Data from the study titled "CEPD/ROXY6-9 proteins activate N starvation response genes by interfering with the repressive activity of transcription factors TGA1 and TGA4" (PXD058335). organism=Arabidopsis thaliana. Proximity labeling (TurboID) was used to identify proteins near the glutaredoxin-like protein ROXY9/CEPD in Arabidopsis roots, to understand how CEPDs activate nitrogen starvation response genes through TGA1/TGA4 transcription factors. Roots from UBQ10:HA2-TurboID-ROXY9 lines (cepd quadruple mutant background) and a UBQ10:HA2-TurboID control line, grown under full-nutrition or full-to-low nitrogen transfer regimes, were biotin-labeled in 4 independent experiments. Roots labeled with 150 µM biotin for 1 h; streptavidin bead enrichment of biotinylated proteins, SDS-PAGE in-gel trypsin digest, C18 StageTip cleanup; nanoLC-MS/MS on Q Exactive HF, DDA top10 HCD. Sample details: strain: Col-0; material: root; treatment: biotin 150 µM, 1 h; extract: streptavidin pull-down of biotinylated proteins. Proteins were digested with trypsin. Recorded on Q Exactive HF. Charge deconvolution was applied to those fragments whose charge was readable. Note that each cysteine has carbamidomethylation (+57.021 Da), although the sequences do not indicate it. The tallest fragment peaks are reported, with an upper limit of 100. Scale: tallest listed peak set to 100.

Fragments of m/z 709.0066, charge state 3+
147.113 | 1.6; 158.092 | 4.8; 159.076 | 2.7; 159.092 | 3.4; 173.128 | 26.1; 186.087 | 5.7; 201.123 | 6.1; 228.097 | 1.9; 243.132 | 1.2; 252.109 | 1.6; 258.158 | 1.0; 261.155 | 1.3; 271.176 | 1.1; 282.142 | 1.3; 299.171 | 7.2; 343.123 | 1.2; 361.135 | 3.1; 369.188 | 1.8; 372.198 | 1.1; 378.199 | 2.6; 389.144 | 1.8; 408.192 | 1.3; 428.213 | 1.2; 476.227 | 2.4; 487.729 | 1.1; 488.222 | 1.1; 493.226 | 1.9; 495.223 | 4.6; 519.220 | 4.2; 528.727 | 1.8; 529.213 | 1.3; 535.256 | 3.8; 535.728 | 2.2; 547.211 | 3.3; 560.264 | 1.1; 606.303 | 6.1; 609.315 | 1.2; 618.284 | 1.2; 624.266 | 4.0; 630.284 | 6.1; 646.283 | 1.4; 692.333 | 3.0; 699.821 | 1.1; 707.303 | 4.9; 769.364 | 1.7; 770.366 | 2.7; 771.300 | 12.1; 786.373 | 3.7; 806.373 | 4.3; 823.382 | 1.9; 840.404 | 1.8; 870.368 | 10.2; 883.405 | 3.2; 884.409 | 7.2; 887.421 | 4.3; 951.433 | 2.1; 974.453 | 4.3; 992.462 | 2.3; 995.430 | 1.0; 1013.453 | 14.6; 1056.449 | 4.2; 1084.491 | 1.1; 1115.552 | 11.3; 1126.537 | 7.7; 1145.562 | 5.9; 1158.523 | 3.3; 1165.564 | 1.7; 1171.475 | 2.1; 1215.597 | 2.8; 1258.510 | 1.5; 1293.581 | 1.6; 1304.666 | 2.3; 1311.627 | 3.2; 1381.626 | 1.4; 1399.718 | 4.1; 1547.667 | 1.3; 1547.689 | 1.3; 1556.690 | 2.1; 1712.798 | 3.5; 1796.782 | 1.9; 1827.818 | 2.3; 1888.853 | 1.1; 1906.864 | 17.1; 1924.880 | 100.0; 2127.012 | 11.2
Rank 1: SLPDRPPEMQSTGVHDGSSK (almost certain)
Formula: C87H141N27O33S
Precursor mass error: +3.5 ppm
Share of listed intensity explained: 46%
Precursor neutral mass: 2123.998 Da
Order taken from the database: S1-L2, P6-Q10, G13-V14, G17-S19
Fragment ions: 147.113 y1+ | 378.199 y4+ | 493.226 y5+ | 630.284 y6+ | 786.373 y8+ | 887.421 y9+ | 974.453 y10+ | 487.729 y10++ | 1556.690 y15+ | 1712.798 y16+ | 1827.818 y17+ | 1924.880 y18+ | 201.123 b2+ | 1084.491 y11-H2O+ | 1906.864 y18-H2O+ | 173.128 a2+ | 159.076 internal TG | 369.188 internal PDR | 692.333 internal PDRPPE